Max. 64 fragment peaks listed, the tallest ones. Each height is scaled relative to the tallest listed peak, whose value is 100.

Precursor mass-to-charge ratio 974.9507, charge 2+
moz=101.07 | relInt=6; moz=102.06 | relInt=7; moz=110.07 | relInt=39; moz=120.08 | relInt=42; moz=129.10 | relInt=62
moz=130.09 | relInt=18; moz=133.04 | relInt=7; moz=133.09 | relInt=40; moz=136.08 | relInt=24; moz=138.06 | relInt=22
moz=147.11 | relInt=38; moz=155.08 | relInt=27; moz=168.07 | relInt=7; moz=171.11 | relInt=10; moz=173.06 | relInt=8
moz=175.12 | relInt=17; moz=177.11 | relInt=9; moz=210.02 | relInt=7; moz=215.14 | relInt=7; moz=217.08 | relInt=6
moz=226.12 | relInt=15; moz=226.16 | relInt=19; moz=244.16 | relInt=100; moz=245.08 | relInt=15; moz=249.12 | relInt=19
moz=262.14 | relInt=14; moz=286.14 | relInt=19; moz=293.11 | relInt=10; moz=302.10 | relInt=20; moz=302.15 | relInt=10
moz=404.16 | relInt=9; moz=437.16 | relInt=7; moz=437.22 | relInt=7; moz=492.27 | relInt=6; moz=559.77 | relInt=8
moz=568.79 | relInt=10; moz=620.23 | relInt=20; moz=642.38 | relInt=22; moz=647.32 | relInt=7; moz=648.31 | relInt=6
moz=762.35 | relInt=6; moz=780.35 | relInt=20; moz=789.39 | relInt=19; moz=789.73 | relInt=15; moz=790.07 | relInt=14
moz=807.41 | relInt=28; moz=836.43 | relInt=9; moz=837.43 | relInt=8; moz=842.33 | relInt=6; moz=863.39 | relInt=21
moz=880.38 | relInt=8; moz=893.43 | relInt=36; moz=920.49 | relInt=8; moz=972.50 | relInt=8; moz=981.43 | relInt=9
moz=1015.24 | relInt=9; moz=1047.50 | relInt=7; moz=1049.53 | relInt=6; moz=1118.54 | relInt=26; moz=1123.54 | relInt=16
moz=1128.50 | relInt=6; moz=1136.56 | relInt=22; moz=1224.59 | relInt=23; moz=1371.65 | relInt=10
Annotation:
y2 244.16
y1-H2O 129.10
Imm-F 120.08
y1 147.11
Imm-Y 136.08
y10 1224.59
y7 863.39
int. GDE 302.10
y2-H2O 226.16
b3 286.14
y1-NH3 130.09
y9 1123.54
b2 171.11
y11 1371.65
int. DC[+57.0215]K 404.16
y5 647.32
Imm-C(cam) 133.04
Imm-E 102.06
y6 762.35
Best match: IGDEYFTFITDC[+57.0215]KDPK, 0.99
Formula: C88H129N19O29S | Calculated monoisotopic mass: 1947.8924 Da | Matched intensity: 42% | Cleavages seen: 10 of 15 | From protein: T-complex protein 1 subunit gamma (Cct3, P80318) | Residues: 355-370 | Order taken from the database: I1-G2, E4-Y5, F8-I9, C12-D14

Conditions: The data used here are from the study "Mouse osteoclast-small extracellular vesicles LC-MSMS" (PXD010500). Species: Mus musculus. Protease for the digest: trypsin. Analysis was carried out on Q Exactive.